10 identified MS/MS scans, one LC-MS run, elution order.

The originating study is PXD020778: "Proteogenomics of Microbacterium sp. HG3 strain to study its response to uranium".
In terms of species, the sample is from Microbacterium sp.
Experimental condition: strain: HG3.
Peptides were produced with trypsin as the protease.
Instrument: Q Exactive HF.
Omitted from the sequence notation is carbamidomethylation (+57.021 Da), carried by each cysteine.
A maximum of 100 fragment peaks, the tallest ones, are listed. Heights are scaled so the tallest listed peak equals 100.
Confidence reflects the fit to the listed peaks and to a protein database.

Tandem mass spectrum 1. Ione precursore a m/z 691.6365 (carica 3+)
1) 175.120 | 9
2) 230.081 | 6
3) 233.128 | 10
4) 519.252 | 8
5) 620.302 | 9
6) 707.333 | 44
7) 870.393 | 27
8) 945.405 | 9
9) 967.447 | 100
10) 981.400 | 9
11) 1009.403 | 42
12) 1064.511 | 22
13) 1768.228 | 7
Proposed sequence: YM(ox)HHYNFPPYSTGETGR
How sure: 90%
Modified residues: oxidation on M2; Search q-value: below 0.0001; Measured neutral mass: 2071.888 Da
Peak assignments:
y1 175.120
y5 519.252
y6 620.302
y7 707.333
y8 870.393
y9 967.447
y10 1064.511
b7 1009.403
b7-CH4SO 945.405
a7 981.400

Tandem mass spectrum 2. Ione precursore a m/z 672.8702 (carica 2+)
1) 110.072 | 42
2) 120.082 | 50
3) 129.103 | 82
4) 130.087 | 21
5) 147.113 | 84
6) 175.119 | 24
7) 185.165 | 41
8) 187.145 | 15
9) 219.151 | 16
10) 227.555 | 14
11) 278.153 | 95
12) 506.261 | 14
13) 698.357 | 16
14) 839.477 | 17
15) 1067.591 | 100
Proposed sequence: VIQNRLDIDMK
How sure: 90%
Modified residues: none; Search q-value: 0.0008; Measured neutral mass: 1343.726 Da
Peak assignments:
y1 147.113
y2 278.153
y4 506.261
b7 839.477
b9 1067.591
y1-H2O 129.103
y1-NH3 130.087
a2 185.165

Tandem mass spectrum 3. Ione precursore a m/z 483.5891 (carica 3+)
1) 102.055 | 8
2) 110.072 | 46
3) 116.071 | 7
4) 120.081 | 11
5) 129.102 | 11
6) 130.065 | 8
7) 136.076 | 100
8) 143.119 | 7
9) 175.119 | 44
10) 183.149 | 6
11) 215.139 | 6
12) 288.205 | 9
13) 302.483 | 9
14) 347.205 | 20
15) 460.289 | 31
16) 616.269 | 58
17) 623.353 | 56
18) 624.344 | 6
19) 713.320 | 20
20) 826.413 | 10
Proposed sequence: TRQDDPLYLTAR
How sure: 99%
Modified residues: none; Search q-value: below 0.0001; Measured neutral mass: 1447.745 Da
Peak assignments:
y1 175.119
y3 347.205
y4 460.289
y5 623.353
b5 616.269
b6 713.320
b7 826.413
internal-LT 215.139
immonium Y 136.076

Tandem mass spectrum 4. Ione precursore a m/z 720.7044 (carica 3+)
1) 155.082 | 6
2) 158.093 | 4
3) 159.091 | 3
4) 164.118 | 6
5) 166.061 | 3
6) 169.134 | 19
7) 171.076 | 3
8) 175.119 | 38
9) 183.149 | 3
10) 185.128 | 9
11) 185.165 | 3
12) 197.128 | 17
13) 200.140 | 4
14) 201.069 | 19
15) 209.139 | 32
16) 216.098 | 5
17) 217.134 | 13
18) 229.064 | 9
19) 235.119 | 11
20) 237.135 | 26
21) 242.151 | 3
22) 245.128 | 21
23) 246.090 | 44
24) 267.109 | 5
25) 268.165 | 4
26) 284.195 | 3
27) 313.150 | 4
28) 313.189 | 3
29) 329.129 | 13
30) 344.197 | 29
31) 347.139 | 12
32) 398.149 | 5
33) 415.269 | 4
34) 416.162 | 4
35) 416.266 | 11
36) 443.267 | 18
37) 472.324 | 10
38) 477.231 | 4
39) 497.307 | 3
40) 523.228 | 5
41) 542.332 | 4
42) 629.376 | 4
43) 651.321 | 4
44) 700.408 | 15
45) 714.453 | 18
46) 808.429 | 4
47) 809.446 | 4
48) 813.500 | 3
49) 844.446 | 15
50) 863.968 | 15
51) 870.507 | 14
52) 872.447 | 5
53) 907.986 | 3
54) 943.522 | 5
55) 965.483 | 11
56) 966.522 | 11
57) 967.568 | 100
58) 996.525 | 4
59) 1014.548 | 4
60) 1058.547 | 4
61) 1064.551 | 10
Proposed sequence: MNTSPHADALRHDLELALR
How sure: 90%
Modified residues: none; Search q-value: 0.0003; Measured neutral mass: 2159.091 Da
Peak assignments:
y1 175.119
y4 472.324
y6 714.453
y15^2 863.968
b2 246.090
b3 347.139
y1-NH3 158.093
b2-NH3 229.064
b3-H2O 329.129
b4-H2O 416.162
Another precursor seems to contribute: VPFVVHEANAKPGLANVLGAR, 3+, precursor 720.41. Ions: b2 197.128, b3 344.197, b4 443.267, b5 542.332, y6 629.376, y7 700.408, b7 808.429, y10 967.568, b10 1064.551

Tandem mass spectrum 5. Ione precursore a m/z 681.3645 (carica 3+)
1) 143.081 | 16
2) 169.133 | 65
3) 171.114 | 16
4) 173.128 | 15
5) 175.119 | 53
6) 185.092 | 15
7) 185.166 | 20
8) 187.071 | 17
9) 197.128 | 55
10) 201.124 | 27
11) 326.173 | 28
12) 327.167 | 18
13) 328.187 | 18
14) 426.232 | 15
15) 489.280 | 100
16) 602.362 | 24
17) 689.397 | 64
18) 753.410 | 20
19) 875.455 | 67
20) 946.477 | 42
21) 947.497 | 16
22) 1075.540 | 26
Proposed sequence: AATTVLDVPVEAGESLGTGVR
How sure: 90%
Modified residues: none; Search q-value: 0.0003; Measured neutral mass: 2041.072 Da
Peak assignments:
y1 175.119
y5 489.280
y6 602.362
y7 689.397
y9 875.455
y11 1075.540
b2 143.081
b4-H2O 327.167
b5-H2O 426.232
b8-H2O 753.410
internal-VP-CO 169.133
internal-LG 171.114
internal-TV-CO 173.128
internal-GE 187.071
internal-VP 197.128
internal-TV 201.124
internal-PVE 326.173
internal-VLD 328.187

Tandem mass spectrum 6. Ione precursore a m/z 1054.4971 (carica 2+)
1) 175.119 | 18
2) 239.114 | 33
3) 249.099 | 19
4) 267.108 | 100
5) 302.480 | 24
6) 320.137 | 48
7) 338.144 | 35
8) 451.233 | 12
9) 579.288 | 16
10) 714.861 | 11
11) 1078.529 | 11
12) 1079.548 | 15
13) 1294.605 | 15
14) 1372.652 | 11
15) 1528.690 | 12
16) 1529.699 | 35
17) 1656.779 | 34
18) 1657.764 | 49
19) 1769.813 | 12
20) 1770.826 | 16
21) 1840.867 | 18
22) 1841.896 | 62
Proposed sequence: HEALGASFTDFGGWNM(ox)PVR
How sure: 90%
Modified residues: oxidation on M16; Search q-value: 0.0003; Measured neutral mass: 2106.980 Da
Peak assignments:
y1 175.119
y13 1529.699
y15 1657.764
y16 1770.826
y17 1841.896
b2 267.108
b3 338.144
b4 451.233
b6 579.288
b2-H2O 249.099
b3-H2O 320.137
a2 239.114

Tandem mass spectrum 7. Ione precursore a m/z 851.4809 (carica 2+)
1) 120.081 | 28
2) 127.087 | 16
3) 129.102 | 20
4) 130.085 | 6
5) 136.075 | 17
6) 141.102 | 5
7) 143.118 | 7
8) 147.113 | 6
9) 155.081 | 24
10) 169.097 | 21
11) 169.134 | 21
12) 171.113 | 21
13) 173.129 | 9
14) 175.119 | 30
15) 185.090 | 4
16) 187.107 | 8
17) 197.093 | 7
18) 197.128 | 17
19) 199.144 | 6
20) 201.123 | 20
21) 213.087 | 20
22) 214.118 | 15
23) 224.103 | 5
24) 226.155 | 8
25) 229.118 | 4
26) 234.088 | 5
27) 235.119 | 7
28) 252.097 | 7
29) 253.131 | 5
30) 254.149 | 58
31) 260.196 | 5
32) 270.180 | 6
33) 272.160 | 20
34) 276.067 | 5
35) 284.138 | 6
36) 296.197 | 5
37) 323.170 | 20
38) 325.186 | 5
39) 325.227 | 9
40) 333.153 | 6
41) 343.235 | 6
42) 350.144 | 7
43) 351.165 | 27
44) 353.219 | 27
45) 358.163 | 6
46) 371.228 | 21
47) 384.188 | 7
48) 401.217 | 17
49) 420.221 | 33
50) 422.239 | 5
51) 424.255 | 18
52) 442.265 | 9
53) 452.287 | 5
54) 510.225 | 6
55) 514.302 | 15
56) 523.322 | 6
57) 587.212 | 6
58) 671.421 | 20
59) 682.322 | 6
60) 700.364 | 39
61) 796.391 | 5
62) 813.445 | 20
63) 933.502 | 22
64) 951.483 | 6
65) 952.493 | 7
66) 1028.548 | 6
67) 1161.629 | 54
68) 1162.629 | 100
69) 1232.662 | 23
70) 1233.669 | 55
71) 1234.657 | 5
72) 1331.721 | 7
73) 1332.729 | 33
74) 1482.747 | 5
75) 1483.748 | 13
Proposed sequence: VATVVAPLGVLFDGTSR
How sure: 99%
Modified residues: none; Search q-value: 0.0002; Measured neutral mass: 1700.947 Da
Peak assignments:
y1 175.119
y4 420.221
y6 682.322
y9 951.483
y11 1161.629
y12 1232.662
y13 1331.721
b2 171.113
b3 272.160
b4 371.228
b3-H2O 254.149
b4-H2O 353.219
b5-H2O 452.287
b6-H2O 523.322
a2 143.118
a4 343.235
internal-VVA 270.180
immonium F 120.081
y9 M+1 952.493
Another precursor seems to contribute: SGPASQPWLEPDVCDVIGELPER, 3+, precursor 851.08. Ions: y3 401.217, y4 514.302, y6 700.364, y7 813.445

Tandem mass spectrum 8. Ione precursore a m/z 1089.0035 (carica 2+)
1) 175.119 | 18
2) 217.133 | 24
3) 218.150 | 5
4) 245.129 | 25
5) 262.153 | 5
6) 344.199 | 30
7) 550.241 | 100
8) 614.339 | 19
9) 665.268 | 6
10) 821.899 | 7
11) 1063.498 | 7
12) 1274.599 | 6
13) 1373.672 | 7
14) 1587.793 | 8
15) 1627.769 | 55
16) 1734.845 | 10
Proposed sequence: EGGDLWEVLDRLEDAGCSR
How sure: 90%
Modified residues: only the fixed ones; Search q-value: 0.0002; Measured neutral mass: 2175.992 Da
Peak assignments:
y1 175.119
y2 262.153
y5 550.241
y6 665.268
y9 1063.498
b14 1627.769

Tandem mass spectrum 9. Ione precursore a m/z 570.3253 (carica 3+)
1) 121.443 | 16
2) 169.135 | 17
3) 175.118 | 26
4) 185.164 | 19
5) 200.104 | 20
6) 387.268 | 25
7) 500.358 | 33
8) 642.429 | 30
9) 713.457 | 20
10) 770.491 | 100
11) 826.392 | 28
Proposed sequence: SGLGDEGPLIGAAALVLR
How sure: 85%
Other candidates: something else, probability 15%
Modified residues: none; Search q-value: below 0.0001; Measured neutral mass: 1707.954 Da
Peak assignments:
y1 175.118
y3 387.268
y4 500.358
y6 642.429
y7 713.457
y8 770.491
b9 826.392
internal-GAA 200.104

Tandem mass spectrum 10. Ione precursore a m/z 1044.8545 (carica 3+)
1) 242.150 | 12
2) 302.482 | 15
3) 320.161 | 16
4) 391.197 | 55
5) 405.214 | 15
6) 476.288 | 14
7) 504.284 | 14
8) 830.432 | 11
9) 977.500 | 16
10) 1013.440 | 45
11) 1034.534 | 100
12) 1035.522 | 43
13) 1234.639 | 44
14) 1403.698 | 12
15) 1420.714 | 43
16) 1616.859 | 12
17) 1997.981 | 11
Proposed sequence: AIGYVPQDPM(ox)SNLNPVWSIGFQVEEAVR
How sure: 90%
Modified residues: oxidation on M10; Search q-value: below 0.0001; Measured neutral mass: 3131.542 Da
Peak assignments:
y7 830.432
y8 977.500
y9 1034.534
y11 1234.639
y12 1420.714
y14 1616.859
b3 242.150
b4 405.214
b5 504.284
y12-NH3 1403.698
a5 476.288
internal-GYV 320.161